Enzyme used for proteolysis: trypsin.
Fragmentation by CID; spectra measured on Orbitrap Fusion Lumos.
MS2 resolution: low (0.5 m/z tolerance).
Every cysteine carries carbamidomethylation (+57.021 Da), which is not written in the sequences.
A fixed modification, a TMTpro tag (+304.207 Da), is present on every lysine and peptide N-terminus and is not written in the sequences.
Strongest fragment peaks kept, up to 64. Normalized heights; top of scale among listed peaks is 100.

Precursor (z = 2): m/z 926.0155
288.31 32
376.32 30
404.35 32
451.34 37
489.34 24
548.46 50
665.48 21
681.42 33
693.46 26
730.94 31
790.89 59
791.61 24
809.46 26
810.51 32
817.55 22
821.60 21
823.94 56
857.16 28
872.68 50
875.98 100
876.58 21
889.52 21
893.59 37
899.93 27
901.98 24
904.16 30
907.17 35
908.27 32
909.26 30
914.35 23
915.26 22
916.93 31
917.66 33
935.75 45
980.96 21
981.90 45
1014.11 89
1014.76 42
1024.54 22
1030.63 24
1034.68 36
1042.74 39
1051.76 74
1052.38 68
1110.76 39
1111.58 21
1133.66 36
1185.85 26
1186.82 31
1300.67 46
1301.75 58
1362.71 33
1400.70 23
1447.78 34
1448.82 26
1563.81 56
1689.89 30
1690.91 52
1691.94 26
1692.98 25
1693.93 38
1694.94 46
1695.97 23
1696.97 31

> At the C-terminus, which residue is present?
The residue is arginine (R).

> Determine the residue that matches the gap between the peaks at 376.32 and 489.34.
The residue mass of leucine or isoleucine (L/I) is 113.08, which matches the gap of 113.02.

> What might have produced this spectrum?
ALGFQNVVTVDDLR
Estimated confidence: confident

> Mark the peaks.
288.31 y2
376.32 b1
489.34 b2
665.48 a4
693.46 b4
817.55 y7
821.60 b5
916.93 p-H2O(2+)
935.75 b6
1030.63 y9
1034.68 b7
1133.66 b8
1362.71 y12
1563.81 b12

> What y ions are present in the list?
y2, y7, y9 and y12.

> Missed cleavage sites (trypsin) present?
Missed sites: 0.

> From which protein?
Haloacid dehalogenase like hydrolase domain containing 5 (Hdhd5, D3ZQB6), residues 190 to 203.

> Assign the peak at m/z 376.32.
m/z 376.32 is assigned as b1, that is, the first residue (A), charge 1+.